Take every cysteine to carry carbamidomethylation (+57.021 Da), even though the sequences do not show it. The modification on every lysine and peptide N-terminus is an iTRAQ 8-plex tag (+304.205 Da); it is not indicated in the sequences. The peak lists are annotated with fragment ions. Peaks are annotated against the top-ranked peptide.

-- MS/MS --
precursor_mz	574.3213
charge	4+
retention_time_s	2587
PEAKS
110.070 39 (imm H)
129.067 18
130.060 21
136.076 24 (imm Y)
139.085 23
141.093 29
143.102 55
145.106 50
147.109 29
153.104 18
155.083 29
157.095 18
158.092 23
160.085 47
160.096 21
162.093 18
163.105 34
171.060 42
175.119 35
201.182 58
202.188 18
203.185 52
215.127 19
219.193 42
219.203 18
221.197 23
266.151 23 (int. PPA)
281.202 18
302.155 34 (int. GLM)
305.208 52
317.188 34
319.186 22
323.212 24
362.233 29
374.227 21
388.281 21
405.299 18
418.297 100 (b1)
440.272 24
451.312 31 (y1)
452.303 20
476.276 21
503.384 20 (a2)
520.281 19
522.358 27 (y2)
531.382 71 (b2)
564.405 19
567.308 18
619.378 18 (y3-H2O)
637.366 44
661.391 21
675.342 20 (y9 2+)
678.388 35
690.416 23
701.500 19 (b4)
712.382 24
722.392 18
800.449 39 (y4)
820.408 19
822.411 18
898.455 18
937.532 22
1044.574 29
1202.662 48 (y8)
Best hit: LILGLMM(ox)PPAHYDAK
Match confidence: 75%
Also possible: LILGLM(ox)MPPAHYDAK (prob. 25%)
The site of the modification is ambiguous.
Observed mass: 2293.256 Da

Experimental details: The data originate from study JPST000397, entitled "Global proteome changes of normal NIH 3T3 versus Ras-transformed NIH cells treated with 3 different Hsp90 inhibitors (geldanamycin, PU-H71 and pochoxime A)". Origin (species): Mus musculus. Experimental condition: material: cultured fibroblast cells; time: 24 h treatment; medium: DMEM with 10% fetal bovine serum; mixed in run: normal NIH-3T3 and Ras-transformed NIH-3T3 cells treated with vehicle (DMSO), geldanamycin, PU-H71 or pochoxime A. Peptides were produced with trypsin as the protease. The instrument was TripleTOF 5600.